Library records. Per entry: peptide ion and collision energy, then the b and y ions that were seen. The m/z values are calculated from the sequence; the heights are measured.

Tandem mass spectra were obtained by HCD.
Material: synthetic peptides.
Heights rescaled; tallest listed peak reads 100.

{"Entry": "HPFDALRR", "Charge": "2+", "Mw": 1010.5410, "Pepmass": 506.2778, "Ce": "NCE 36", "ms2": {"175.12": [95, "y1"], "235.12": [65, "b2"], "258.17": [18, "y4++"], "315.69": [3, "y5++"], "389.22": [11, "y6++"], "419.22": [21, "b7++"], "437.75": [100, "y7++"], "515.34": [17, "y4"], "630.37": [15, "y5"], "777.44": [19, "y6"], "874.49": [25, "y7"]}}

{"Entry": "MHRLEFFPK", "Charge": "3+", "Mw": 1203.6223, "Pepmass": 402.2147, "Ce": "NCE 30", "ms2": {"147.11": [38, "y1"], "213.11": [2, "b3++"], "244.17": [100, "y2"], "269.11": [16, "b2"], "269.65": [3, "b4++"], "269.65": [3, "y4++"], "334.17": [23, "b5++"], "334.18": [23, "y5++"], "391.23": [11, "y3"], "407.71": [41, "b6++"], "425.21": [5, "b3"], "468.77": [26, "y7++"], "481.24": [13, "b7++"], "537.30": [92, "y8++"], "538.29": [17, "b4"], "538.30": [17, "y4"], "667.33": [32, "b5"], "667.34": [32, "y5"], "814.40": [48, "b6"], "961.47": [16, "b7"]}}

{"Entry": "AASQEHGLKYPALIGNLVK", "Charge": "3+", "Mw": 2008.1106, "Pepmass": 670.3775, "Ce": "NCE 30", "ms2": {"143.08": [21, "b2"], "147.11": [44, "y1"], "230.11": [7, "b3"], "246.18": [13, "y2"], "358.17": [6, "b4"], "461.74": [12, "b9++"], "462.80": [100, "y9++"], "530.33": [45, "y5"], "543.27": [59, "b10++"], "544.33": [24, "y10++"], "591.80": [16, "b11++"], "624.27": [9, "b6"], "627.32": [17, "b12++"], "643.41": [53, "y6"], "683.86": [22, "b13++"], "740.40": [13, "b14++"], "756.50": [48, "y7"], "761.96": [23, "y14++"], "794.38": [48, "b8"], "825.93": [17, "b16++"], "827.53": [34, "y8"], "882.48": [19, "b17++"], "890.51": [9, "y16++"], "922.47": [30, "b9"], "924.59": [84, "y9"], "934.03": [32, "y17++"], "1085.54": [16, "b10"], "1087.65": [11, "y10"]}}

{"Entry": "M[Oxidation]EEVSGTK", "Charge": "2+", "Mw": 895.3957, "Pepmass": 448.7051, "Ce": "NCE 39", "ms2": {"147.11": [71, "y1"], "248.16": [38, "y2"], "277.09": [10, "b2"], "305.18": [46, "y3"], "392.21": [100, "y4"], "406.13": [9, "b3"], "491.28": [37, "y5"], "620.33": [29, "y6"], "749.37": [7, "y7"]}}

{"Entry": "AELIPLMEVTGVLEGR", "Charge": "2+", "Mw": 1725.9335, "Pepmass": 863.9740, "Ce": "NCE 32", "ms2": {"175.12": [2, "y1"], "201.09": [36, "b2"], "232.14": [4, "y2"], "314.17": [43, "b3"], "427.26": [3, "b4"], "474.27": [4, "y4"], "630.36": [7, "y6"], "650.85": [5, "y12++"], "731.40": [11, "y7"], "830.47": [6, "y8"], "959.52": [14, "y9"], "1090.56": [16, "y10"], "1203.64": [7, "y11"], "1300.69": [100, "y12"], "1413.78": [3, "y13"]}}

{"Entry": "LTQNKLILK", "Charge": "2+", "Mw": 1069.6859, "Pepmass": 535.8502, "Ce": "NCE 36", "ms2": {"147.11": [100, "y1"], "215.14": [30, "b2"], "260.20": [68, "y2"], "343.20": [3, "b3"], "373.28": [26, "y3"], "428.78": [5, "y7++"], "479.31": [63, "y8++"], "486.36": [26, "y4"], "585.34": [30, "b5"], "614.46": [14, "y5"], "698.42": [65, "b6"], "728.50": [58, "y6"], "811.50": [44, "b7"], "856.56": [36, "y7"], "957.61": [23, "y8"]}}

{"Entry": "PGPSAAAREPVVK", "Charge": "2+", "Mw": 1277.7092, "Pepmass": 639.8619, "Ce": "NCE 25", "ms2": {"147.11": [35, "y1"], "246.18": [23, "y2"], "410.20": [10, "b5"], "442.30": [56, "y4"], "517.27": [43, "b11++"], "562.82": [80, "y11++"], "566.81": [100, "b12++"], "591.34": [35, "y12++"], "837.42": [46, "b9"], "869.52": [13, "y8"], "1033.54": [39, "b11"], "1132.61": [46, "b12"]}}

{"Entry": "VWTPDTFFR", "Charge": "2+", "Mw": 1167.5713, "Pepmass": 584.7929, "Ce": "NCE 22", "ms2": {"175.12": [2, "y1"], "286.15": [78, "b2"], "322.19": [1, "y2"], "387.20": [40, "b3"], "391.70": [10, "y6++"], "442.22": [25, "y7++"], "469.26": [1, "y3"], "535.26": [6, "y8++"], "570.30": [5, "y4"], "685.33": [3, "y5"], "782.38": [98, "y6"], "883.43": [100, "y7"], "1069.51": [3, "y8"]}}

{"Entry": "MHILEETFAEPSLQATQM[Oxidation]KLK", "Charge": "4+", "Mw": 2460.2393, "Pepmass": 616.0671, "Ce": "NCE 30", "ms2": {"147.11": [5, "y1"], "260.20": [4, "y2"], "269.11": [16, "b2"], "382.19": [17, "b3"], "388.29": [1, "y3"], "420.90": [7, "y11+++"], "427.71": [4, "b7++"], "482.27": [2, "y8++"], "495.27": [9, "b4"], "535.33": [1, "y4"], "538.81": [4, "y9++"], "582.33": [9, "y10++"], "624.32": [15, "b5"], "630.85": [100, "y11++"], "663.39": [3, "y5"], "695.37": [13, "y12++"], "730.89": [33, "y13++"], "753.36": [18, "b6"], "764.43": [8, "y6"], "804.43": [9, "y14++"], "835.47": [11, "y7"], "854.41": [19, "b7"], "854.95": [4, "y15++"], "963.53": [8, "y8"], "1001.48": [5, "b8"], "1072.51": [4, "b9"], "1076.61": [2, "y9"], "1163.65": [2, "y10"], "1260.70": [6, "y11"]}}

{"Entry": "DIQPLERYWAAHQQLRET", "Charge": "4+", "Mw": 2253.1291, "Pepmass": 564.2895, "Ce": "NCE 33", "ms2": {"120.07": [8, "y1"], "229.12": [17, "b2"], "328.17": [1, "y8+++"], "357.18": [5, "b3"], "387.71": [1, "y6++"], "405.21": [3, "y3"], "456.24": [18, "y7++"], "491.76": [4, "y8++"], "494.25": [1, "b12+++"], "508.26": [1, "b8++"], "518.29": [5, "y4"], "520.27": [4, "y12+++"], "527.28": [4, "y9++"], "563.28": [8, "y13+++"], "600.98": [5, "y14+++"], "601.30": [5, "b9++"], "620.32": [2, "y10++"], "633.33": [100, "y15+++"], "646.35": [13, "y5"], "676.01": [4, "y16+++"], "701.85": [1, "y11++"], "774.41": [16, "y6"], "779.90": [1, "y12++"], "844.42": [2, "y13++"], "900.96": [4, "y14++"], "911.47": [4, "y7"], "949.49": [2, "y15++"], "982.51": [2, "y8"], "1053.54": [1, "y9"]}}

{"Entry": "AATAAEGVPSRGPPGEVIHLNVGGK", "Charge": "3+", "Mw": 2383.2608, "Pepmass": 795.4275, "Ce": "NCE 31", "ms2": {"143.08": [15, "b2"], "147.11": [7, "y1"], "204.13": [4, "y2"], "244.13": [26, "b3"], "261.16": [7, "y3"], "315.17": [17, "b4"], "360.22": [6, "y4"], "362.71": [2, "y7++"], "386.20": [11, "b5"], "474.27": [16, "y5"], "515.25": [4, "b6"], "572.27": [6, "b7"], "587.35": [12, "y6"], "671.34": [3, "b8"], "724.41": [15, "y7"], "808.95": [4, "y16++"], "837.49": [4, "y8"], "857.47": [100, "y17++"], "907.01": [14, "y18++"], "935.52": [67, "y19++"], "1000.04": [53, "y20++"], "1035.56": [47, "y21++"], "1071.08": [19, "y22++"], "1121.60": [6, "y23++"]}}

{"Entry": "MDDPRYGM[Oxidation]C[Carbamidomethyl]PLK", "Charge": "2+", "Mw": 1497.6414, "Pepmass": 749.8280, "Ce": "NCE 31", "ms2": {"147.11": [6, "y1"], "247.07": [2, "b2"], "260.20": [1, "y2"], "357.25": [7, "y3"], "362.10": [1, "b3"], "517.28": [2, "y4"], "569.28": [100, "y9++"], "571.71": [2, "b9++"], "615.26": [1, "b5"], "626.79": [2, "y10++"], "721.34": [1, "y6"], "884.40": [1, "y7"], "982.38": [2, "b8"], "1137.55": [1, "y9"], "1142.41": [4, "b9"], "1352.54": [1, "b11"]}}

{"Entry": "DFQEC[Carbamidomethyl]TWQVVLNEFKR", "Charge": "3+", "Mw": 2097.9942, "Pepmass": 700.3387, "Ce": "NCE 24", "ms2": {"175.12": [2, "y1"], "263.10": [27, "b2"], "303.21": [1, "y2"], "347.19": [1, "y5++"], "391.16": [16, "b3"], "403.73": [2, "y6++"], "450.28": [2, "y3"], "453.26": [4, "y7++"], "502.80": [3, "y8++"], "520.20": [9, "b4"], "566.83": [6, "y9++"], "579.32": [1, "y4"], "659.87": [13, "y10++"], "680.23": [1, "b5"], "693.37": [4, "y5"], "710.39": [19, "y11++"], "781.28": [1, "b6"], "790.41": [54, "y12++"], "806.45": [6, "y6"], "854.93": [100, "y13++"], "905.52": [6, "y7"], "918.96": [68, "y14++"], "1004.59": [4, "y8"], "1095.42": [1, "b8"], "1132.65": [2, "y9"], "1194.49": [1, "b9"], "1318.73": [1, "y10"], "1419.77": [1, "y11"]}}

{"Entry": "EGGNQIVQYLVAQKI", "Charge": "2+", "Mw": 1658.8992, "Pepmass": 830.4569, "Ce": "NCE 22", "ms2": {"260.20": [46, "y2"], "358.14": [5, "b4"], "388.26": [19, "y3"], "459.29": [100, "y4"], "486.19": [13, "b5"], "558.36": [40, "y5"], "599.28": [23, "b6"], "651.89": [1, "y11++"], "671.45": [21, "y6"], "698.35": [17, "b7"], "708.91": [2, "y12++"], "764.91": [4, "b14++"], "826.41": [10, "b8"], "834.51": [26, "y7"], "962.57": [46, "y8"], "989.47": [11, "b9"], "1061.64": [75, "y9"], "1102.55": [19, "b10"], "1174.72": [26, "y10"], "1201.62": [29, "b11"], "1272.66": [9, "b12"], "1302.78": [5, "y11"], "1400.72": [12, "b13"]}}